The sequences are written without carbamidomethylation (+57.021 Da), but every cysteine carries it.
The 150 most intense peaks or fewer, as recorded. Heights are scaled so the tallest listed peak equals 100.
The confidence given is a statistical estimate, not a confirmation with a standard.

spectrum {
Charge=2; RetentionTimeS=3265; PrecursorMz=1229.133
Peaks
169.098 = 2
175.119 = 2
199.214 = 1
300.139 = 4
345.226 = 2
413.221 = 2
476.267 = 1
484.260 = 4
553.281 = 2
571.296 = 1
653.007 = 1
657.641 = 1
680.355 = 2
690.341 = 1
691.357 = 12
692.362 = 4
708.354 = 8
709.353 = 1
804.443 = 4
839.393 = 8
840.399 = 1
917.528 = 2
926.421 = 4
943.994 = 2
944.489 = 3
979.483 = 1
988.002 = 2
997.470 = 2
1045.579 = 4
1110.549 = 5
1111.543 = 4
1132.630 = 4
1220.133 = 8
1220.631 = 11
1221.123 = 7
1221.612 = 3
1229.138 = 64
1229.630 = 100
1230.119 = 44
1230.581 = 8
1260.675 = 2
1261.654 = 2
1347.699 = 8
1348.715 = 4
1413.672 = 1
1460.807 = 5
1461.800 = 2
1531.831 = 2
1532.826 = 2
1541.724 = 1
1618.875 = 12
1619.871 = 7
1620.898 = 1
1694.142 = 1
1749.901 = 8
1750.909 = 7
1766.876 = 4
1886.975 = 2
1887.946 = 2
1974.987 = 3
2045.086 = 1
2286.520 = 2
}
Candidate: PAMLASHMSALSQSQLISQMGIR (0.99)
Mods: none
Molecular formula: C103H177N31O32S3
Matched intensity: 42%
Bond coverage: 19 of 22
Observed mass: 2456.251 Da
Stretches of unproven order: P1-A2, S18-Q19, G21-I22
Peak assignments:
| m/z | ion |
|---|---|
| 169.098 | b2 |
| 175.119 | y1 |
| 300.139 | b3 |
| 345.226 | y3 |
| 413.221 | b4 |
| 476.267 | y4 |
| 484.260 | b5 |
| 553.281 | b6-H2O |
| 571.296 | b6 |
| 680.355 | a7 |
| 690.341 | b7-H2O |
| 691.357 | y6 |
| 692.362 | y6 13C |
| 708.354 | b7 |
| 709.353 | b7 13C |
| 804.443 | y7 |
| 839.393 | b8 |
| 840.399 | b8 13C |
| 917.528 | y8 |
| 926.421 | b9 |
| 943.994 | y17^2 |
| 944.489 | y17^2 13C |
| 997.470 | b10 |
| 1045.579 | y9 |
| 1110.549 | b11 |
| 1111.543 | b11 13C |
| 1132.630 | y10 |
| 1220.133 | prec-H2O^2 |
| 1220.631 | prec-H2O^2 13C |
| 1221.123 | prec-H2O^2 13C2 |
| 1260.675 | y11 |
| 1347.699 | y12 |
| 1460.807 | y13 |
| 1461.800 | y13 13C |
| 1531.831 | y14 |
| 1532.826 | y14 13C |
| 1618.875 | y15 |
| 1619.871 | y15 13C |
| 1749.901 | y16 |
| 1750.909 | y16 13C |
| 1766.876 | b17 |
| 1886.975 | y17 |

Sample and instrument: Organism: Homo sapiens. The proteins had been digested by trypsin. MS2 fragmentation method: HCD.